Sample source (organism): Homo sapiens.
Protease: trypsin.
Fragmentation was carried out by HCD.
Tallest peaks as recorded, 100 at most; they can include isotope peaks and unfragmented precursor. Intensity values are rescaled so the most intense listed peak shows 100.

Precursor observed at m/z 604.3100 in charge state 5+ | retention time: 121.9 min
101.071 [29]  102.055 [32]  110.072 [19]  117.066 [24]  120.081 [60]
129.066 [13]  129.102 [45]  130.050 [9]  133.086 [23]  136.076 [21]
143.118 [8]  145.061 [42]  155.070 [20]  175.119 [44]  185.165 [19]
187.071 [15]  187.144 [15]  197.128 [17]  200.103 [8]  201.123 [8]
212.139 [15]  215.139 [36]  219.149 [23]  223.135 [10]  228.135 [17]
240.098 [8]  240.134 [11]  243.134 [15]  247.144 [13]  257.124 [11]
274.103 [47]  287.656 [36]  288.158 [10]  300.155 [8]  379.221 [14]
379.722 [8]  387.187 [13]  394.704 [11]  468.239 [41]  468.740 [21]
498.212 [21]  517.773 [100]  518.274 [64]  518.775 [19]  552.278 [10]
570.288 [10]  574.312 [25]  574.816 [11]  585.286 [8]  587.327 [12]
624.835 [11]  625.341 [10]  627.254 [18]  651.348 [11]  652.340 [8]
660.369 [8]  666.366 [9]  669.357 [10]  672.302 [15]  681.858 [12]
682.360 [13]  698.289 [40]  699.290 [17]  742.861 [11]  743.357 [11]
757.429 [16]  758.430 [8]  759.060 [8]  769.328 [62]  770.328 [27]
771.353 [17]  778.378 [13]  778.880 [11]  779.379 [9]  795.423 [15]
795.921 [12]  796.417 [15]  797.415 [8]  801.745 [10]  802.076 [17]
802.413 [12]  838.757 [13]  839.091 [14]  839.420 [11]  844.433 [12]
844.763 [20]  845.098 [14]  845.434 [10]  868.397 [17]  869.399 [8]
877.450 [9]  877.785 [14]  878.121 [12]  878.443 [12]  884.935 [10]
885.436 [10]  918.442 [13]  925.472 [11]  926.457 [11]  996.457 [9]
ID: SGEIVQEYDRHLGAVNTIVFVDENRR isolated at M+1
Match confidence: probable
PTMs: none
Monoisotopic mass: 3015.5162 Da
Bond coverage: 16 of 25
Source protein: Pre-mRNA-processing factor 17 (CDC40, O60508)
Residues: 407-432
Organism: Homo sapiens
Neutral mass: 3016.514 Da (M+1 peak)
Order not fixed by the main ion series: S1-G2, E7-L12, T17-I18, V21-D22, N24-R25
Ions assigned: 101.071 (immonium Q) | 102.055 (immonium E) | 110.072 (immonium H) | 117.066 (a2) | 120.081 (immonium F) | 129.066 (internal GA) | 136.076 (immonium Y) | 145.061 (b2) | 175.119 (y1) | 187.071 (internal GE) | 187.144 (internal TI-CO) | 197.128 (internal TI-H2O) | 215.139 (internal TI) | 219.149 (internal VF-CO) | 223.135 (y3^2) | 228.135 (internal VQ) | 243.134 (internal EI) | 247.144 (internal VF) | 274.103 (b3) | 287.656 (y4^2) | 288.158 (y4^2 M+1) | 300.155 (internal GEI) | 387.187 (b4) | 394.704 (y6^2) | 468.239 (y7^2) | 468.740 (y7^2 M+1) | 517.773 (y8^2) | 518.274 (y8^2 M+1) | 518.775 (y8^2 M+2) | 552.278 (b15^3) | 624.835 (y10^2) | 625.341 (y10^2 M+1) | 672.302 (y5-NH3) | 681.858 (y11^2) | 682.360 (y11^2 M+1) | 742.861 (b13^2) | 743.357 (b13^2 M+1) | 778.378 (b14^2) | 778.880 (b14^2 M+1) | 779.379 (b14^2 M+2) | 795.423 (y14^2) | 795.921 (y14^2 M+1) | 796.417 (y14^2 M+2) | 801.745 (y20^3) | 802.076 (y20^3 M+1) | 802.413 (y20^3 M+2) | 844.433 (y21^3) | 844.763 (y21^3 M+1) | 845.098 (y21^3 M+2) | 845.434 (y21^3 M+3) | 877.450 (y22^3) | 877.785 (y22^3 M+1) | 878.121 (y22^3 M+2) | 884.935 (b16^2) | 885.436 (b16^2 M+1) | 918.442 (y7-NH3) | 926.457 (b17-H2O^2)